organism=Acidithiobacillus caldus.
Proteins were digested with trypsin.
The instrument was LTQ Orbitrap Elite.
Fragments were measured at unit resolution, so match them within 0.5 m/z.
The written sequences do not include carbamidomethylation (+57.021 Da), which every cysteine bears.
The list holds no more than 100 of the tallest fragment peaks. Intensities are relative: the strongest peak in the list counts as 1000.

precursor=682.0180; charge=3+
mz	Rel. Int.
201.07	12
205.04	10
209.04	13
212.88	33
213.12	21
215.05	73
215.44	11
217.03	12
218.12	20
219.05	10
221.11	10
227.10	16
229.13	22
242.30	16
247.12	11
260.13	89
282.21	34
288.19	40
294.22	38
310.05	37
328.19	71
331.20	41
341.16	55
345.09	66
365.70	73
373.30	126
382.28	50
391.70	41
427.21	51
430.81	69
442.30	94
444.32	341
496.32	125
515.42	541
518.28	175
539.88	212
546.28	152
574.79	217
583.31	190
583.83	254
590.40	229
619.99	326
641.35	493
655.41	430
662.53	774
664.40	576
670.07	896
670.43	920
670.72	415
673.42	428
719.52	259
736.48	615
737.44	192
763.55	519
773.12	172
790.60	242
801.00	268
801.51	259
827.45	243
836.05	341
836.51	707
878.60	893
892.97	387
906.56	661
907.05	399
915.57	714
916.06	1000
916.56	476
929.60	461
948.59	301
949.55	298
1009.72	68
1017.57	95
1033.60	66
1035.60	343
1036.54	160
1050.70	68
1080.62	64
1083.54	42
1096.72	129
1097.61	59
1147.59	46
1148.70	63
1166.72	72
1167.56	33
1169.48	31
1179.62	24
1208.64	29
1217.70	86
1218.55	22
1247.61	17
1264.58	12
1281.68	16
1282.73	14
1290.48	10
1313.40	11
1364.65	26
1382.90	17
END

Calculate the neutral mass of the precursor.
2043.032 Da; that is (m/z − 1.00728) times 3.

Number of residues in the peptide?
Peptide length = 19 residues.

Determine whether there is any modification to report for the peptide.
No, there is none to report.

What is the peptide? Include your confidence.
TILVHGDPDSMDTFAALLK
Probability: 0.99
Other contenders: -

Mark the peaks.
260.13 -> y2; 328.19 -> b3; 373.30 -> y3; 382.28 -> y7 2+; 444.32 -> y4; 496.32 -> y9-H2O 2+; 515.42 -> y5; 518.28 -> b10 2+; 539.88 -> y10-H2O 2+; 574.79 -> b11-H2O 2+; 583.83 -> b11 2+; 641.35 -> b12 2+; 662.53 -> y6; 736.48 -> b7; 737.44 -> b7 isotope; 763.55 -> y7; 827.45 -> b16-H2O 2+; 836.51 -> b16 2+; 878.60 -> y8; 892.97 -> b17 2+; 915.57 -> y17 2+; 948.59 -> b9; 1009.72 -> y9; 1017.57 -> b10-H2O; 1035.60 -> b10; 1036.54 -> b10 isotope; 1096.72 -> y10; 1097.61 -> y10 isotope; 1148.70 -> b11-H2O; 1166.72 -> b11; 1167.56 -> b11 isotope; 1281.68 -> b12; 1282.73 -> b12 isotope; 1364.65 -> b13-H2O

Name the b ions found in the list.
b3, b7, b9, b10, b11, b12, b16 and b17.

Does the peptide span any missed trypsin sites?
No site was missed.

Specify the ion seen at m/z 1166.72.
mz=1166.72; ion=b11; description=the first 11 residues (TILVHGDPDSM), charge 1+